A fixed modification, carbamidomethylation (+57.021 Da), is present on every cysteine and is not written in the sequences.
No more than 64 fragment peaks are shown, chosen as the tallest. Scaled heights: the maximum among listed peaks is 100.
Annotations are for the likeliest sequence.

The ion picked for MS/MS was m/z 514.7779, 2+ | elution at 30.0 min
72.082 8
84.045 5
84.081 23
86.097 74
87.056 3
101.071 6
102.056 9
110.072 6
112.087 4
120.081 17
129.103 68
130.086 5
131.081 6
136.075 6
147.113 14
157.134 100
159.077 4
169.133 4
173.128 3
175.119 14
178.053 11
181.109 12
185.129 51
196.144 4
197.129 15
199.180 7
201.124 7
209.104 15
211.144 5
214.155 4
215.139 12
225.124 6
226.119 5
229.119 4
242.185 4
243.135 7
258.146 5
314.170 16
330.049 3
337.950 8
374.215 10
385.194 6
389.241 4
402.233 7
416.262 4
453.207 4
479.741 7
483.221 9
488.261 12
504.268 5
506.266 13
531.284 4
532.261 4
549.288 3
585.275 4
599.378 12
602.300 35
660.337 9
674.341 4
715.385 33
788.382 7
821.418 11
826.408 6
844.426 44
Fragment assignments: 84.045 (imm. E-H2O), 86.097 (imm. L/I), 87.056 (imm. N), 102.056 (imm. E), 112.087 (imm. R-NH3), 157.134 (a2), 185.129 (b2), 215.139 (IE-CO internal), 225.124 (IE-H2O internal), 243.135 (IE internal), 314.170 (b3), 374.215 (y4), 488.261 (y5), 506.266 (prec-NH3++), 585.275 (y6-NH3), 602.300 (y6), 715.385 (y7), 826.408 (y8-H2O), 844.426 (y8)
What it could be:
* AIELNNGRAA | 0.99
Formula: C42H73N15O15
Theoretical neutral mass: 1027.5411 Da
Intensity explained: 53%
Backbone bonds with an ion: 5 of 9
Termini: one end was not made by the enzyme
Residues the ladder does not order: A1-I2, G7-A10

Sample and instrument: Species: Ectocarpus siliculosus. Sample conditions: strain: Ec32; material: histones from isolated nuclei; extract: acid-extracted histones, SDS-PAGE gel band, protease digest. Proteins were subjected to digestion with trypsin. Run on Q Exactive HF-X, fragmented with HCD.